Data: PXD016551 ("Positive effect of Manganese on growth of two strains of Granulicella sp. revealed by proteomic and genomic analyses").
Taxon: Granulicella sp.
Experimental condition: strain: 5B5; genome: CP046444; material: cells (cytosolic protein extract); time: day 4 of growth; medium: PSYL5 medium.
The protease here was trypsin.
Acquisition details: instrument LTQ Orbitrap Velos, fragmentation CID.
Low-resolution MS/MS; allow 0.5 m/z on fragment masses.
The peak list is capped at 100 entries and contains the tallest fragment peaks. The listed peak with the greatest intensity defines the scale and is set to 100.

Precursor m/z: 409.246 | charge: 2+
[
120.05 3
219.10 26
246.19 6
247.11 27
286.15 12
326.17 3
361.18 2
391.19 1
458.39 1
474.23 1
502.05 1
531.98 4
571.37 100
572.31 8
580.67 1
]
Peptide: VFPLDVK
Chance of being right: 0.98
Next best: none found
Molecular formula: C40H64N8O10
Theoretical neutral mass: 816.4745 Da
Protein match: Co-chaperonin GroES (groES, A0A4Q0T2Y8)
Residues whose order the peaks leave open: V1-F2, P3-L4, V6-K7
What each peak is:
imm(F)	120.05
a2+	219.10
y2+	246.19
b2+	247.11
y5++	286.15
b3-H2O+	326.17
y3+	361.18
y5+	571.37
b5+	572.31